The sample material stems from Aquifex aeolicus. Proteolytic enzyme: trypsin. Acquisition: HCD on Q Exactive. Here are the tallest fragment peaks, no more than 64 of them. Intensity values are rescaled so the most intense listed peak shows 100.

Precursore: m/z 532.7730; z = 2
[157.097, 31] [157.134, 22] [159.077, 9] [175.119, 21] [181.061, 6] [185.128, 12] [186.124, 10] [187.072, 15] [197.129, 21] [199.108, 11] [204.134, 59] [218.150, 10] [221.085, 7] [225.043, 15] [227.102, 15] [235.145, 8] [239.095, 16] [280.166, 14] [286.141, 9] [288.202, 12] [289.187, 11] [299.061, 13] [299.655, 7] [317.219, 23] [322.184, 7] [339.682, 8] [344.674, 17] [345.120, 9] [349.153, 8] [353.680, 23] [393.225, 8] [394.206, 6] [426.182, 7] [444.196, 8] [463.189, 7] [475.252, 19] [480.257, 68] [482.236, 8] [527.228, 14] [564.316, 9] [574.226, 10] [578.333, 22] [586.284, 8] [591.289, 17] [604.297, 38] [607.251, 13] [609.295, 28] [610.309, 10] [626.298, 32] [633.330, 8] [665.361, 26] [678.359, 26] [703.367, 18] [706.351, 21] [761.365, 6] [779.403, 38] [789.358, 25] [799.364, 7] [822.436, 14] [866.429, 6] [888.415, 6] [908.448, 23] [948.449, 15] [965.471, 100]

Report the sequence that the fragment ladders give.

Precursor m/z 532.7730 at 2+ works out to 1063.531 Da neutral mass.

From the C-terminus, the y series, with water plus one proton (19.018) as its origin:
y2 204.134: +185.116 = possibly G + K (order not shown)
y3 317.219: +113.085 = L/I
y5 578.333: +261.114 = possibly F + N (order not shown)
y6 665.361: +87.028 = S
y7 779.403: +114.042 = N
y8 908.448: +129.045 = E
y9 965.471: +57.023 = G
Difference between MH+ and the last y ion: 99.07 = V

b series | from N-terminus | start H+ (1.007):
b ion 157.097: +156.090 = possibly R, or G + V (order not shown)
b ion 286.141: +129.044 = E

The steps fix VGENS<261.114>L<185.116>, where a mass stands for residues that they leave open. L is written for L/I.

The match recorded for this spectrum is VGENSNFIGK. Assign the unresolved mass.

Gap 261.114 -> NF (261.111)
Gap 185.116 -> GK (185.116)
The whole peptide comes to 1063.530 Da, against 1063.531 measured.

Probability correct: 0.99
Assigned peaks: {"b2": 157.097, "y2-H2O": 186.124, "y2": 204.134, "b3": 286.141, "y3": 317.219, "internal SNF": 349.153, "y5": 578.333, "y6": 665.361, "y7": 779.403, "y8": 908.448, "y9-NH3": 948.449, "y9": 965.471}